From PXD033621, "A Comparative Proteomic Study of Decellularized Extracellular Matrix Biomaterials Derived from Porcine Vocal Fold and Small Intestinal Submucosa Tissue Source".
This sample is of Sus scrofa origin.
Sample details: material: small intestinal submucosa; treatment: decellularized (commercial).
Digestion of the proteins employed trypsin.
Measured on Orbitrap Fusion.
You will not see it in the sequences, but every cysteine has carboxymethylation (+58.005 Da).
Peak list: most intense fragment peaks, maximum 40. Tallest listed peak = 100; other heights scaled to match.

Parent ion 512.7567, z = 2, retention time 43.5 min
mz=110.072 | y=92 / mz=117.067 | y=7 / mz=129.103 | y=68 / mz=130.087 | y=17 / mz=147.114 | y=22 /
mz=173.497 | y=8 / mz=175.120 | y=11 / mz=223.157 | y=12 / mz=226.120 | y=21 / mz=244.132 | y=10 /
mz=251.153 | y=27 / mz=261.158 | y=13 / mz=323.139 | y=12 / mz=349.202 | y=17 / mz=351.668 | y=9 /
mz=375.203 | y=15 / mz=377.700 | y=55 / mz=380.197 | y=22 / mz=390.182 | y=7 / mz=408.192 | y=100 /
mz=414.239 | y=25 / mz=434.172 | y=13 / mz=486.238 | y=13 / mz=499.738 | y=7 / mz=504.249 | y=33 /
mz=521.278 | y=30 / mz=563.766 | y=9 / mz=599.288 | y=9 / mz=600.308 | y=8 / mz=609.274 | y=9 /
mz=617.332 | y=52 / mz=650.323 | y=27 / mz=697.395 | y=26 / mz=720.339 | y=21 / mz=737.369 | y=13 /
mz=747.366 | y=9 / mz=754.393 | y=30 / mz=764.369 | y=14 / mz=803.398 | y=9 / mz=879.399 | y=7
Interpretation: [+27.9949]-EIHLENNK
Posterior probability: 0.90
Lower-ranked matches: none in contention
Modifications: formylation on the N-terminus; Chemical formula: C43H69N13O16; Calculated mass: 1023.4985 Da; Error: +0.3 ppm; Backbone bonds with an ion: 6 of 7; Source protein: Asporin (ASPN, A0A8D1VZA0); Observed mass: 1023.499 Da; Residues the ladder does not order: E1-I2
Matched peaks:
mz=110.072 | y=92 | id=imm. H / mz=117.067 | y=7 | id=? / mz=129.103 | y=68 | id=y1-H2O+ / mz=130.087 | y=17 | id=y1-NH3+ / mz=147.114 | y=22 | id=y1+ /
mz=173.497 | y=8 | id=? / mz=175.120 | y=11 | id=? / mz=223.157 | y=12 | id=internal IH-CO / mz=226.120 | y=21 | id=? / mz=244.132 | y=10 | id=y2-NH3+ /
mz=251.153 | y=27 | id=internal IH / mz=261.158 | y=13 | id=y2+ / mz=323.139 | y=12 | id=? / mz=349.202 | y=17 | id=? / mz=351.668 | y=9 | id=? /
mz=375.203 | y=15 | id=y3+ / mz=377.700 | y=55 | id=y6++ / mz=380.197 | y=22 | id=a3+ / mz=390.182 | y=7 | id=b3-H2O+ / mz=408.192 | y=100 | id=b3+ /
mz=414.239 | y=25 | id=? / mz=434.172 | y=13 | id=? / mz=486.238 | y=13 | id=y4-H2O+ / mz=499.738 | y=7 | id=? / mz=504.249 | y=33 | id=y4+ /
mz=521.278 | y=30 | id=b4+ / mz=563.766 | y=9 | id=? / mz=599.288 | y=9 | id=? / mz=600.308 | y=8 | id=y5-NH3+ / mz=609.274 | y=9 | id=? /
mz=617.332 | y=52 | id=y5+ / mz=650.323 | y=27 | id=b5+ / mz=697.395 | y=26 | id=? / mz=720.339 | y=21 | id=? / mz=737.369 | y=13 | id=y6-NH3+ /
mz=747.366 | y=9 | id=? / mz=754.393 | y=30 | id=y6+ / mz=764.369 | y=14 | id=b6+ / mz=803.398 | y=9 | id=? / mz=879.399 | y=7 | id=?